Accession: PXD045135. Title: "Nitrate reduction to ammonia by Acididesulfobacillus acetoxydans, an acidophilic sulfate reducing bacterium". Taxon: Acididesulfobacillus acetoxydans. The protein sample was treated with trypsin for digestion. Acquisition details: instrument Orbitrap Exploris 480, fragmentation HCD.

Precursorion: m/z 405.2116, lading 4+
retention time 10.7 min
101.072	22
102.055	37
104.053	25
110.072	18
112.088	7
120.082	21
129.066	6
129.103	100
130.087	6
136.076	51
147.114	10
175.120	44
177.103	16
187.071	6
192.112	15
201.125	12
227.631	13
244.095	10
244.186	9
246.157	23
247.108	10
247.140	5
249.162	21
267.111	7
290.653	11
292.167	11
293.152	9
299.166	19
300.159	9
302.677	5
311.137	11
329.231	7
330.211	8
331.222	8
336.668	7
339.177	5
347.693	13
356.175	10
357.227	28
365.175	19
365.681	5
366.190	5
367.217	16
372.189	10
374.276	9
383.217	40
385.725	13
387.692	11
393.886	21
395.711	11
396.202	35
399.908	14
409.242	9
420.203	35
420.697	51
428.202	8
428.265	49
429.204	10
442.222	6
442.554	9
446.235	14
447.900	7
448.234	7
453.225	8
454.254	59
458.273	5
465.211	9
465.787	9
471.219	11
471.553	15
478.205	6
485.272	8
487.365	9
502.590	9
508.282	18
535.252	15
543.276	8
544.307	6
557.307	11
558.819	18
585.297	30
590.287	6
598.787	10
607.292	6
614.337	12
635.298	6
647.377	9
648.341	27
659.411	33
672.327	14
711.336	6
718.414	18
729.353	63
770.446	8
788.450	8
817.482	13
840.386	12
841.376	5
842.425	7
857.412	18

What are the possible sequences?
LYKQDIQGSMAHAR (prob. 99%)

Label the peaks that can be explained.
729.353 y7, 454.254 y4, 136.076 imm. Y, 420.697 y8-NH3^2, 175.120 y1, 383.217 y3, 420.203 y8-H2O^2, 585.297 y5, 648.341 b5, 104.053 imm. M, 246.157 y2, 101.072 imm. Q, 249.162 a2, 365.175 y7^2, 110.072 imm. H, 857.412 y8, 192.112 y3^2, 535.252 YKQD internal, 672.327 y6, 227.631 y4^2, 840.386 y8-NH3, 292.167 YK internal, 356.175 y7-H2O^2, 429.204 y8^2, 598.787 y11-NH3^2, 372.189 KQD internal, 244.095 QD internal, 293.152 y5^2, 485.272 KQDI internal, 448.234 y12^3 13C, 336.668 y6^2, 112.088 imm. R-NH3, 447.900 y12^3, 607.292 y11^2, 711.336 y7-H2O, 366.190 y3-NH3